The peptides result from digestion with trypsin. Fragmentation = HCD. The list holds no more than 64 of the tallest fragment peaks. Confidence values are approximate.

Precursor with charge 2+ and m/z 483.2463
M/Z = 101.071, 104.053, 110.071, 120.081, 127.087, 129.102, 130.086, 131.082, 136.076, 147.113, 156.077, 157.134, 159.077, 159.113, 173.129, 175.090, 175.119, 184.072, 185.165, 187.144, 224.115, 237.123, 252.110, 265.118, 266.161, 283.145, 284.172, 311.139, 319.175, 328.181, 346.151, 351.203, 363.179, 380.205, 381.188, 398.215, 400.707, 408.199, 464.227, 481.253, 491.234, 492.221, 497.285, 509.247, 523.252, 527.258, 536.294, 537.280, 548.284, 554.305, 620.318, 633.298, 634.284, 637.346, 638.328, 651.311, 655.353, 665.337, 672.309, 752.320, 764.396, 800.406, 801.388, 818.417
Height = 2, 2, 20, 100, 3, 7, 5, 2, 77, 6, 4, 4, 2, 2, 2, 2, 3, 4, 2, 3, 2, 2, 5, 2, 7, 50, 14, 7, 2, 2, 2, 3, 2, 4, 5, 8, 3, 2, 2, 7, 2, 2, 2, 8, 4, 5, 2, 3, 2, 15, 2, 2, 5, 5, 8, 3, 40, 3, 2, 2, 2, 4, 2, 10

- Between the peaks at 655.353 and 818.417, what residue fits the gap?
  The two peaks differ by 163.064; this matches tyrosine (Y), residue mass 163.063.

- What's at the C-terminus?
  R, arginine.

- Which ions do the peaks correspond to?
  * 120.081 = Imm-F
* 136.076 = Imm-Y
* 283.145 = a2
* 655.353 = y5
* 110.071 = Imm-H
* 554.305 = y4
* 818.417 = y6
* 638.328 = y5-NH3
* 311.139 = b2
* 637.346 = y5-H2O
* 800.406 = y6-H2O
* 175.119 = y1
* 400.707 = y6-H2O^2
* 537.280 = y4-NH3
* 237.123 = YT-CO internal
* 801.388 = y6-NH3
* 319.175 = y5-H2O^2
* 328.181 = y5^2
* 265.118 = YT internal
* 536.294 = y4-H2O

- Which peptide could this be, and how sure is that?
  FYTHEIR
P(correct): 0.85
Also possible: something unlisted (confidence 0.15)